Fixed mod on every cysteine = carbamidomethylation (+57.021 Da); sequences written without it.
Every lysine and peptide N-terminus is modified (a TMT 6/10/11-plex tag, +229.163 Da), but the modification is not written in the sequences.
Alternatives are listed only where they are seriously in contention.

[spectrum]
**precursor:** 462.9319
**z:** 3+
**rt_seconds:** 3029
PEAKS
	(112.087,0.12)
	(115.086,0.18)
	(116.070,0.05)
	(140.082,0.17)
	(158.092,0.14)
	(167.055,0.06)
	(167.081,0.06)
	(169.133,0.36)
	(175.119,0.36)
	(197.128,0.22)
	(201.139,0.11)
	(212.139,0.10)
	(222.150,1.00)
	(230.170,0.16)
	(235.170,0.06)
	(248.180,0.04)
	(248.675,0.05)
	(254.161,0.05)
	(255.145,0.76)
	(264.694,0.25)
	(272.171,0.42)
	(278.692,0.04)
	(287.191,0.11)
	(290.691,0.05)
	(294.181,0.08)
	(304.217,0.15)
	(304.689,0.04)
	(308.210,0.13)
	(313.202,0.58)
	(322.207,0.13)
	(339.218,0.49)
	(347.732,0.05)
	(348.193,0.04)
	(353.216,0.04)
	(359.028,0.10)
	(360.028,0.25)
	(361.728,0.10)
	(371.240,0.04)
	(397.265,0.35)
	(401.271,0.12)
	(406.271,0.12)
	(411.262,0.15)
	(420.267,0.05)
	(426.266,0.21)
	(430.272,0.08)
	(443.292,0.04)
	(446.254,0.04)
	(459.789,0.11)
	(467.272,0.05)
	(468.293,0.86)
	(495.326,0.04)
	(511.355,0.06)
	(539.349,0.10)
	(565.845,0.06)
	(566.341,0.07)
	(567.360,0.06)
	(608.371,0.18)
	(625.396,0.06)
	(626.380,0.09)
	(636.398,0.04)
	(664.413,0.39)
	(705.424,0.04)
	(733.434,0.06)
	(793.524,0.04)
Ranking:
1) GRLS[+79.9663]PVPVPR, 0.99
Formula: C56[13C]4H105N17[15N]O17P
Monoisotopic mass: 1385.7747 Da
Explained intensity: 63%
Backbone bonds with an ion: 9 of 9
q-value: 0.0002
Residues the ladder does not order: none
Fragment assignments: 222.150 = b2++; 468.293 = y4; 255.145 = y2-NH3; 313.202 = b4-H3PO4++; 272.171 = y2; 664.413 = y6; 175.119 = y1; 169.133 = internal PV-CO; 197.128 = internal PV; 426.266 = b2-NH3; 230.170 = tag ion; 411.262 = b6-H3PO4++; 158.092 = y1-NH3; 112.087 = R-NH3 immonium; 287.191 = b1; 459.789 = b7-H3PO4++; 539.349 = b3-NH3; 361.728 = b5-H3PO4++; 430.272 = prec-H3PO4+++; 294.181 = internal PVP; 567.360 = y5; 625.396 = b4-H3PO4; 733.434 = y7-H3PO4; 254.161 = y2-H2O; 443.292 = b2; 278.692 = b3++; 371.240 = y3

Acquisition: Sample: Homo sapiens. Sample details: strain: KKU-100; material: biliary tract cancer cells; extract: IMAC phosphopeptide enrichment. Enzymatic digestion was performed using trypsin. Analysis was carried out on Q Exactive.